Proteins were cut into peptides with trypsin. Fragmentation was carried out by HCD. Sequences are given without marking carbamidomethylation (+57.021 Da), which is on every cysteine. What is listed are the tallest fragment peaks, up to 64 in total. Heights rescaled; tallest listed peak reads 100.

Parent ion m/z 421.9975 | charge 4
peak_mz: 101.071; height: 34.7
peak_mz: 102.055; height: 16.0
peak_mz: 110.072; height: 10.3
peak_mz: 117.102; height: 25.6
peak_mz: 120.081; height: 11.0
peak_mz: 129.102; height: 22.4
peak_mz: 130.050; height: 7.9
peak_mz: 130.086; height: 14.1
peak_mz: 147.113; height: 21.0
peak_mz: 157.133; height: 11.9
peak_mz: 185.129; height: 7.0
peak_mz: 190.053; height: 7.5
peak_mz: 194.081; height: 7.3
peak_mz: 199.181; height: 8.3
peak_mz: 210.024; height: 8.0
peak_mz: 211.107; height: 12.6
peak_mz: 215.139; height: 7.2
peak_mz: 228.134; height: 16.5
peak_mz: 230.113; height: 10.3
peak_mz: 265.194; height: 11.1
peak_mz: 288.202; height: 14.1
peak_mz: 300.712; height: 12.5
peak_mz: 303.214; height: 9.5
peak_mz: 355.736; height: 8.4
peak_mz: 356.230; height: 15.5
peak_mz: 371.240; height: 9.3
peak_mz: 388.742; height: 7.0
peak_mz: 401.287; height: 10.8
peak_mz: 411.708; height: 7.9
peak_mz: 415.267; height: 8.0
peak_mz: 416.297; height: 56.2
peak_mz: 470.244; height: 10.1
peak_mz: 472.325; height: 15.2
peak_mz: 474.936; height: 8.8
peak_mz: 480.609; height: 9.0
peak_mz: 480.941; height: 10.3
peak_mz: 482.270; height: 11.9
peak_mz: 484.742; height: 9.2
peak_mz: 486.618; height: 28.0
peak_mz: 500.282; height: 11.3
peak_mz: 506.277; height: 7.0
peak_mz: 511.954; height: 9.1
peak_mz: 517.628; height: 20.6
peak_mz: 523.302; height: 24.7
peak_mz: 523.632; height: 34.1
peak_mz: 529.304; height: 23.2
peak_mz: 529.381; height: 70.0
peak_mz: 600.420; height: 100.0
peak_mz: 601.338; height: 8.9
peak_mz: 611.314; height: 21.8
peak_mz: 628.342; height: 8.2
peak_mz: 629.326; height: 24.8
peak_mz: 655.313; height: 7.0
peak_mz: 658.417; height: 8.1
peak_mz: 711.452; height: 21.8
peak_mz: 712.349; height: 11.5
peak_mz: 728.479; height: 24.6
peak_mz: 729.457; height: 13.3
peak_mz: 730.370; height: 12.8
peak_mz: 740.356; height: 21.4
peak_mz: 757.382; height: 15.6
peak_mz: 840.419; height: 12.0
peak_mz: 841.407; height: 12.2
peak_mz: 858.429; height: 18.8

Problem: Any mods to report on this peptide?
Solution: No reportable modification.

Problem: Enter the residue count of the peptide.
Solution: 14 residues.

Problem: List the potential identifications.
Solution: VQTRLEETQALLRK [secure]

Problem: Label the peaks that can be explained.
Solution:
- 147.11: y1+ +K
- 303.21: y2+ +R
- 416.30: y3+ +L
- 529.38: y4+ +L
- 265.19: y4++
- 600.42: y5+ +A
- 300.71: y5++
- 728.48: y6+ +Q
- 415.27: y7++ +T
- 486.62: y12+++
- 529.30: y13+++ +Q
- 228.13: b2+ +VQ
- 129.10: y1-H2O+
- 130.09: y1-NH3+
- 711.45: y6-NH3+
- 356.23: y6-NH3++
- 211.11: b2-NH3+
- 470.24: b8-H2O++
- 157.13: internal AL-CO
- 185.13: internal AL
- 230.11: internal QT
- 371.24: internal TRL
- 500.28: internal TRLE
- 101.07: Imm-Q
- 102.06: Imm-E

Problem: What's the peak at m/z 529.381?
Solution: m/z 529.381 is assigned as y4+, that is, the last 4 residues (LLRK), charge 1+.

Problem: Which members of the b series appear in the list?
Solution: b2.

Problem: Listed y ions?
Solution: y1, y2, y3, y4, y5, y6, y7, y12 and y13.